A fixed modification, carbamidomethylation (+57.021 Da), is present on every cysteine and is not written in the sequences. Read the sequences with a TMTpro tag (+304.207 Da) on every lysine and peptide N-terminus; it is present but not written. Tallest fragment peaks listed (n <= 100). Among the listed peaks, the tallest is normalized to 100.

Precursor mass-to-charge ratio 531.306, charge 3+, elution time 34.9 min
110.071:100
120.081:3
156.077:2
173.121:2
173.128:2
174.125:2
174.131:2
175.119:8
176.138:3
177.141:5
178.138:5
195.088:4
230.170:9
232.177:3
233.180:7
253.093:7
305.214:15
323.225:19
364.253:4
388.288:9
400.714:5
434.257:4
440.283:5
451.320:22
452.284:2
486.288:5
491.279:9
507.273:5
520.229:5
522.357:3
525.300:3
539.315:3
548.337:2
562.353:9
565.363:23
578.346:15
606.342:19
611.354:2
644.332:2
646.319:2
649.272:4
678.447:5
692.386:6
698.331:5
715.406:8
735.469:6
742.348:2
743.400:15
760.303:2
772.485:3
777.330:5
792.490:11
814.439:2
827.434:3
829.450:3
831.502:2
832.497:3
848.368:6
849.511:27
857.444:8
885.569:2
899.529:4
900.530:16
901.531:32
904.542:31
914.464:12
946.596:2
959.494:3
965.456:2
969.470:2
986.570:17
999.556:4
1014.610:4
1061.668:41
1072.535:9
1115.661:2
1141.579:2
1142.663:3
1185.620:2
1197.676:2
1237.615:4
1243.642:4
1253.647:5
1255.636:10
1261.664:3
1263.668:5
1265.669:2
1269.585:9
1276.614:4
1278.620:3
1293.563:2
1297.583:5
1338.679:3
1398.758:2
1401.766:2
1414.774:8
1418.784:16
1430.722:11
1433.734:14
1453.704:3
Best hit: no peptide assigned

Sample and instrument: Species: Rattus norvegicus. Recorded for this sample: material: hippocampus; time: aged (70 weeks old at start); tmt mix: ethanol gavage and water gavage rats; fraction: 1. The proteins underwent trypsin digestion. Measurements were performed with Q Exactive HF as the instrument.